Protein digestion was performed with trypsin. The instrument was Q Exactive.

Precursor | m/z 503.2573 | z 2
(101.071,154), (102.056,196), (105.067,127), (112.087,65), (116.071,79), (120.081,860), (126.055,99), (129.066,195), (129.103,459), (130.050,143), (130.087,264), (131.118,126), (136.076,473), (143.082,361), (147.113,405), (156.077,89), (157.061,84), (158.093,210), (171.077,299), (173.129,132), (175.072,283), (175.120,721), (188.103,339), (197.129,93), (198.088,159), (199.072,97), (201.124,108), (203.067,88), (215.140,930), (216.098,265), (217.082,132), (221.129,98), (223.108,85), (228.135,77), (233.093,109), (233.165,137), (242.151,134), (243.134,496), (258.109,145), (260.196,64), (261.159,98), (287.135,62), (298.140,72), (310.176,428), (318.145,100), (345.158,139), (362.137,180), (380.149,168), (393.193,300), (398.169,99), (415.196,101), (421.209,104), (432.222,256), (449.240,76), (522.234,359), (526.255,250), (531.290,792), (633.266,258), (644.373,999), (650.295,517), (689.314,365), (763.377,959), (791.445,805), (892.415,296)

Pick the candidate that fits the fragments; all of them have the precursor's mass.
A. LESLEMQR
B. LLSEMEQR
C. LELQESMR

C (LELQESMR).

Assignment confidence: confident
Explained peaks: 101.071 is Q immonium; 102.056 is E immonium; 112.087 is R-NH3 immonium; 158.093 is y_1-NH3; 175.120 is y_1; 215.140 is a_2; 243.134 is b_2; 393.193 is y_3; 522.234 is y_4; 633.266 is y_5-NH3; 650.295 is y_5; 763.377 is y_6; 892.415 is y_7
Further peaks fit a co-eluting peptide: NTFLVQER/2 at m/z 503.77, with 216.098 is b_2; 432.222 is y_3; 531.290 is y_4; 644.373 is y_5; 791.445 is y_6